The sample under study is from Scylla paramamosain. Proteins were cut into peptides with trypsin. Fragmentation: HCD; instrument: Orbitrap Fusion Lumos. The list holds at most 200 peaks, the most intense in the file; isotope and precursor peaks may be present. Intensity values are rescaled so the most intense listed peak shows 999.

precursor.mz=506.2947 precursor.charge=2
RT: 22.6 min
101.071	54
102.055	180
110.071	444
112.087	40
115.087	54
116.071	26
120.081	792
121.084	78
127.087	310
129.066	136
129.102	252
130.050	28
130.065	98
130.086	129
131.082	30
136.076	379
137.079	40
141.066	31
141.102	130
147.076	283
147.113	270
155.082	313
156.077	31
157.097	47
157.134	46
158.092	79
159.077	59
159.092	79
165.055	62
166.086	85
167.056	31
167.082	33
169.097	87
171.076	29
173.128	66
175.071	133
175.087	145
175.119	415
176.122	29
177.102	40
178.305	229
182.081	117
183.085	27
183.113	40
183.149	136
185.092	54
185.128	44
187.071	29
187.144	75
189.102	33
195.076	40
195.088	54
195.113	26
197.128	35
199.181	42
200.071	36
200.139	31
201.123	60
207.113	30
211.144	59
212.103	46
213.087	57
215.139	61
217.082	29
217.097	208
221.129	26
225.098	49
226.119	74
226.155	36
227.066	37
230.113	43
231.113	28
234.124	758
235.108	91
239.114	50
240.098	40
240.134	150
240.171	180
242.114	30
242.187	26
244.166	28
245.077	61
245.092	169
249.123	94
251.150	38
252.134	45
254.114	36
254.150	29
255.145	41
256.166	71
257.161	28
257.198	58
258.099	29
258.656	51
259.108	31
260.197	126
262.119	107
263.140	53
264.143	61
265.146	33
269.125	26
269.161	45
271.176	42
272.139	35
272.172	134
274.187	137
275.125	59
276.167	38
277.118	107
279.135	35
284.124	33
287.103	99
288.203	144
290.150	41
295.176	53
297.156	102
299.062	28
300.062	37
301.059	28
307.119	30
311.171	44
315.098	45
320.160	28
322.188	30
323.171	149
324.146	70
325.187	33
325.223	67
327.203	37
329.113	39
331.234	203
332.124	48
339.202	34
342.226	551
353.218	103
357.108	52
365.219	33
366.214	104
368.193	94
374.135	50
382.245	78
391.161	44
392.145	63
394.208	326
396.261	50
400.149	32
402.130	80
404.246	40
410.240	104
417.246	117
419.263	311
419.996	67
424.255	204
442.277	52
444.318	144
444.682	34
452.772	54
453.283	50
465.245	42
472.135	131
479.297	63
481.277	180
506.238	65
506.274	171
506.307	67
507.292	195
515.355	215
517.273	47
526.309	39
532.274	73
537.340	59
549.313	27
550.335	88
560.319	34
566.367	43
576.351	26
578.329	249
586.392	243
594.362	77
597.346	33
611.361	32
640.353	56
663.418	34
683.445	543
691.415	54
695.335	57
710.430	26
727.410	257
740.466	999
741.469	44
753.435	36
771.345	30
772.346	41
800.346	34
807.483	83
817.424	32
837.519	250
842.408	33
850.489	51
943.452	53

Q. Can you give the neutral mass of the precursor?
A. 1010.575 Da, the result of (m/z minus 1.00728) times 2.

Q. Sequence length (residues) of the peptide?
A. 11 residues in total.

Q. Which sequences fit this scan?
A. SSPGPAAIALK
Probability: 0.99

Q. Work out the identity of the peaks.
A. y1-H2O (129.102), y1-NH3 (130.086), a2 (147.076), y1 (147.113), b2 (175.071), internal-GPA (226.119), internal-PAA (240.134), internal-SPG (242.114), y2-H2O (242.187), internal-PGP (252.134), b3-H2O (254.114), internal-AAI (256.166), y2 (260.197), internal-GPAA (297.156), internal-PGPA (323.171), internal-AAIA (327.203), y3 (331.234), y7++ (342.226), internal-PAAI (353.218), internal-PGPAA (394.208), y9++ (419.263), internal-PAAIA (424.255), y4 (444.318), internal-PGPAAI (507.292), y5 (515.355), internal-PAAIAL (537.340), y6 (586.392), y7 (683.445), y8 (740.466), y8 iso1 (741.469), y9 (837.519)

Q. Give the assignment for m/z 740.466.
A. It is y8 at m/z 740.466: the last 8 residues (GPAAIALK), charge 1+.